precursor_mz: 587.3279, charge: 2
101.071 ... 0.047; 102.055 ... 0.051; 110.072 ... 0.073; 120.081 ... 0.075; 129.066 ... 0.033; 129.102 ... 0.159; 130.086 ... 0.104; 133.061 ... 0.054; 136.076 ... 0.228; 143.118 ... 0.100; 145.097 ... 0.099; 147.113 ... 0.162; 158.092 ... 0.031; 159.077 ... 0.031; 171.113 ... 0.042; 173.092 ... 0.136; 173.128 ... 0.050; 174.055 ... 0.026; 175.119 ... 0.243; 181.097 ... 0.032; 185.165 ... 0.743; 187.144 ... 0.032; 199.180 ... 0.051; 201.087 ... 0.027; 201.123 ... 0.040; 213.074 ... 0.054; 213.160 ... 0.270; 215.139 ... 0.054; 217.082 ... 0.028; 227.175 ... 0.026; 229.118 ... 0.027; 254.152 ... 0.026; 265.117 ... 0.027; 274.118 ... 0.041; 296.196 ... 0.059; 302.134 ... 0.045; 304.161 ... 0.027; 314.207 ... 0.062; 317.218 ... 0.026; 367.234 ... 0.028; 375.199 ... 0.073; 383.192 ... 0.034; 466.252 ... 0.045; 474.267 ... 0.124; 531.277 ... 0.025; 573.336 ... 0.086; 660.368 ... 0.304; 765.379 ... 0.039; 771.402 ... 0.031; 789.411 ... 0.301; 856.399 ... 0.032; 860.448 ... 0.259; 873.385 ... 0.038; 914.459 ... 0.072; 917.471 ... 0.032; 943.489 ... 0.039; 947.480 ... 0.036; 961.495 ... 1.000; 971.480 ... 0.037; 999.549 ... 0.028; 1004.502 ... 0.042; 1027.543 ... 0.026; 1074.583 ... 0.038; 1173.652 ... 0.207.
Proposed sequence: VITAESVVAER - 99%
Modifications: none
Elemental formula: C50H88N14O18
Precursor error: +1.0 ppm
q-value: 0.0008
Neutral mass: 1172.641 Da
Fragment annotation:
- 102.055: E immonium
- 143.118: int VA-CO
- 145.097: int TA-CO
- 158.092: y1-NH3
- 171.113: int VA
- 173.092: int TA
- 175.119: y1
- 185.165: a2
- 187.144: int IT-CO
- 201.087: int AE
- 213.160: b2
- 215.139: int IT
- 217.082: int ES
- 296.196: b3-H2O
- 302.134: int TAE
- 304.161: y2
- 314.207: b3
- 367.234: b4-H2O
- 375.199: y3
- 474.267: y4
- 573.336: y5
- 660.368: y6
- 771.402: y7-H2O
- 789.411: y7
- 860.448: y8
- 943.489: y9-H2O
- 961.495: y9
- 1074.583: y10
- 1173.652: precursor

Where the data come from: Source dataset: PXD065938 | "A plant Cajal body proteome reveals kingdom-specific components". The analysed material came from Nicotiana benthamiana. Sample details: material: leaf; extract: streptavidin-enriched biotinylated proteins; treatment: biotin labelling; method: Q Exactive HF, top7; pooled peak list. Proteolysis: trypsin. These are deconvoluted peaks, so an ion of higher charge, the precursor included, can appear at its 1+ m/z.